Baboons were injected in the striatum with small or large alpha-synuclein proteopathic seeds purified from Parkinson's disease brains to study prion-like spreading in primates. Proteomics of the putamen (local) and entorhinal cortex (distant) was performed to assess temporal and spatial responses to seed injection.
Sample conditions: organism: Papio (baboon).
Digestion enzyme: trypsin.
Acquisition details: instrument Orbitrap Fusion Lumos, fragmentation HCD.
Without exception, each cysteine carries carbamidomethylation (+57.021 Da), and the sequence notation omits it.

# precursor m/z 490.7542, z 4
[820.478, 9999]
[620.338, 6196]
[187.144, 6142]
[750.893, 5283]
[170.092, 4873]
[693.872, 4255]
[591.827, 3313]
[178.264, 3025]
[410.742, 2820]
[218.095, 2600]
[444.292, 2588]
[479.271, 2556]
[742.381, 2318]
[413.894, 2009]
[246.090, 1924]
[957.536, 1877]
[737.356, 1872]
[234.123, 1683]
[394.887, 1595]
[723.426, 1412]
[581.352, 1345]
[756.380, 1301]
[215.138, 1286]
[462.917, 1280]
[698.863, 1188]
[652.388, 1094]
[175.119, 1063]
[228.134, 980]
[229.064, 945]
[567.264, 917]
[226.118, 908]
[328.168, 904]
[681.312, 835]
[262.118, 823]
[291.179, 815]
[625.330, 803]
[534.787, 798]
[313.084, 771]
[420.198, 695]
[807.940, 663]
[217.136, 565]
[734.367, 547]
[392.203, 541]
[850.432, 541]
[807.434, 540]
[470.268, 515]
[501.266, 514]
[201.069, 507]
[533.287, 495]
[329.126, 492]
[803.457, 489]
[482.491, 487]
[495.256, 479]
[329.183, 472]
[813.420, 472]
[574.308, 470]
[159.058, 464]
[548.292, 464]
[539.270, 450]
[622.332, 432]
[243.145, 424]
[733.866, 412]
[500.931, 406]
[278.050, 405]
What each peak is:
* 175.12 = y1 +R
* 444.29 = y4 +GVL
* 581.35 = y5 +H
* 291.18 = y5^2
* 652.39 = y6 +A
* 723.43 = y7 +A
* 820.48 = y8 +P
* 410.74 = y8^2
* 957.54 = y9 +H
* 479.27 = y9^2
* 591.83 = y11^2 +PQ
* 394.89 = y11^3
* 620.34 = y12^2 +G
* 413.89 = y12^3
* 693.87 = y13^2 +F
* 462.92 = y13^3
* 750.89 = y14^2 +N
* 500.93 = y14^3
* 807.43 = y15^2 +L
* 246.09 = b2 +NM
* 803.46 = y8-NH3
* 534.79 = y10-NH3^2
* 742.38 = y14-NH3^2
* 229.06 = b2-NH3
* 329.13 = b3-H2O
* 218.10 = a2
* 187.14 = internal TL-CO
* 215.14 = internal TL
* 226.12 = internal PQ
* 228.13 = internal LN
* 234.12 = internal NF-CO
* 262.12 = internal NF
* 329.18 = internal TLN
* 420.20 = internal GPQH
* 501.27 = y14^3+i
* 807.94 = y15^2+i
Proposed sequence: NMTLNFGPQHPAAHGVLR - almost certain, 99%
Chemical formula: C86H134N28O23S
Calculated mass: 1958.9897 Da
Backbone bonds with an ion: 13 of 17
Order taken from the database: N1-M2, P8-Q9, G15-L17